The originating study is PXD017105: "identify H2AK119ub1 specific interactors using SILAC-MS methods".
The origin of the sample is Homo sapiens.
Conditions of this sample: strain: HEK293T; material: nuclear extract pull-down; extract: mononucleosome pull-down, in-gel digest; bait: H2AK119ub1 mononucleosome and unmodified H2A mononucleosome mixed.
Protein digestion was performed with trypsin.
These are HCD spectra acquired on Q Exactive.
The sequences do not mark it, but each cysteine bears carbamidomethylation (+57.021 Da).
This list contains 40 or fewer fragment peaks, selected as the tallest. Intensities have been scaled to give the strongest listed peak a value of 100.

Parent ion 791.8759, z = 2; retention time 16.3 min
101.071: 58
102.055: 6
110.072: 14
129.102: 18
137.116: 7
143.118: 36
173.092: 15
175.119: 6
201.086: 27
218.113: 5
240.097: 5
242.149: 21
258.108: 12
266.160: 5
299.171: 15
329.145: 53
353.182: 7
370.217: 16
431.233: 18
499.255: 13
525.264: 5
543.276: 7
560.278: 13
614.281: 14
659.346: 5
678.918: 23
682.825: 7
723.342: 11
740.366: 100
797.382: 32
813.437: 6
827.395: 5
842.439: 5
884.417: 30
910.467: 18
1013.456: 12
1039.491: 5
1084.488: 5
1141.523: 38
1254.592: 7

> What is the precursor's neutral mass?
Neutral mass = 2 × (m/z − 1.00728) = 1581.737 Da.

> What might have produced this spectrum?
AEQLGAEGNVDESQK(+8.01)
Est. probability: 0.99

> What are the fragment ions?
Imm-Q = 101.071; Imm-E = 102.055; y1-H2O = 137.116; a2 = 173.092; b2 = 201.086; GAE-H2O internal = 240.097; LGA internal = 242.149; GAE internal = 258.108; y2-NH3 = 266.160; QLG internal = 299.171; b3 = 329.145; y3 = 370.217; y5 = 614.281; y13-H2O(2+) = 682.825; y7 = 827.395; y8 = 884.417; y9 = 1013.456; b11 = 1084.488; y11 = 1141.523; y12 = 1254.592

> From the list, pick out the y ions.
y3, y5, y7, y8, y9, y11 and y12.

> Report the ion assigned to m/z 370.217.
m/z 370.217, ion y3, the last 3 residues (SQK), charge 1+.

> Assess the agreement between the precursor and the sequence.
Against the calculated m/z of 791.8754, the error is +0.7 ppm.

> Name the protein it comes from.
Putative RNA-binding protein Luc7-like 1 (LUC7L, Q9NQ29), residues 140 to 154.